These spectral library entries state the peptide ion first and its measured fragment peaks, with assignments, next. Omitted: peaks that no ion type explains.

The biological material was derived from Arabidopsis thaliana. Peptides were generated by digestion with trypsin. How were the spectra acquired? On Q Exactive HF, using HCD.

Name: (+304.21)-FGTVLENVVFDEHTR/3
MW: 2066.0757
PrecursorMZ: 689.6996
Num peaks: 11
102.055 33 immonium E
110.072 11 immonium H
120.081 100 immonium F
175.119 34 y1
305.214 31 tag ion
542.268 15 y4
592.342 7 b3-H2O
610.351 23 b3
657.295 8 y5
709.419 33 b4
804.359 15 y6
Assignment confidence: 0.99

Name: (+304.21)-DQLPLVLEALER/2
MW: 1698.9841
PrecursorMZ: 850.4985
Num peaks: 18
102.055 11 immonium E
158.092 12 y1-NH3
175.119 100 y1
305.214 22 tag ion
310.212 16 internal PLV
420.241 52 b1
488.283 45 y4
520.305 10 y9^2
548.299 46 b2
623.375 11 internal PLVLEA
633.388 20 a3
661.383 53 b3
871.520 22 b5
970.588 15 b6
1039.613 63 y9
1152.699 11 y10
1263.739 12 y11-NH3
1280.755 52 y11
Assignment confidence: 0.99

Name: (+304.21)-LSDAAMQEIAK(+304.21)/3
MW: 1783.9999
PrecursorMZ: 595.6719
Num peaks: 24
101.071 17 immonium Q
102.055 19 immonium E
104.053 48 immonium M
230.114 4 internal QE-CO
240.098 6 internal QE-H2O
258.109 13 internal QE
260.107 13 internal MQ
305.214 23 tag ion
389.149 5 internal MQE
390.303 4 a1
418.298 16 b1
451.320 100 y1
504.348 4 y2-H2O
505.329 4 b2
522.358 65 y2
620.358 32 b3
635.441 20 y3
691.395 46 b4
734.437 9 a5
744.421 13 b5-H2O
762.432 93 b5
865.478 4 a6
893.473 20 b6
1021.531 5 b7
Assignment confidence: 0.99

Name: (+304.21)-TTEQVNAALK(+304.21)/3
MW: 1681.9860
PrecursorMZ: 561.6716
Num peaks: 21
101.072 17 immonium Q
102.056 16 immonium E
158.093 9 internal NA-CO
186.088 11 internal NA
214.119 11 internal VN
257.125 6 internal NAA
305.214 23 tag ion
406.262 18 b1
451.320 100 y1
489.300 14 b2-H2O
507.311 22 b2
564.405 46 y2
608.358 6 a3
635.442 23 y3
636.353 49 b3
706.477 8 y4
736.417 10 a4
746.401 10 b4-H2O
764.411 94 b4
820.528 6 y5
863.480 13 b5
Assignment confidence: 0.99

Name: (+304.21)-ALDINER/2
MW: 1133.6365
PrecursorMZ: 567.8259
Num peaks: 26
102.055 4 immonium E
112.087 9 immonium R-NH3
157.108 2 y1-H2O
158.092 9 y1-NH3
175.119 64 y1
201.124 3 internal LD-CO
226.082 2 internal NE-H2O
228.135 3 internal IN
229.118 4 internal LD
244.093 7 internal NE
287.135 5 y2-NH3
304.161 8 y2
305.214 6 tag ion
348.256 4 a1
376.251 15 b1
401.178 13 y3-NH3
418.205 7 y3
489.335 9 b2
514.262 5 y4-NH3
531.289 100 y4
604.362 52 b3
629.288 5 y5-NH3
646.314 7 y5
717.447 8 b4
759.398 5 y6
831.494 6 b5
Assignment confidence: 0.99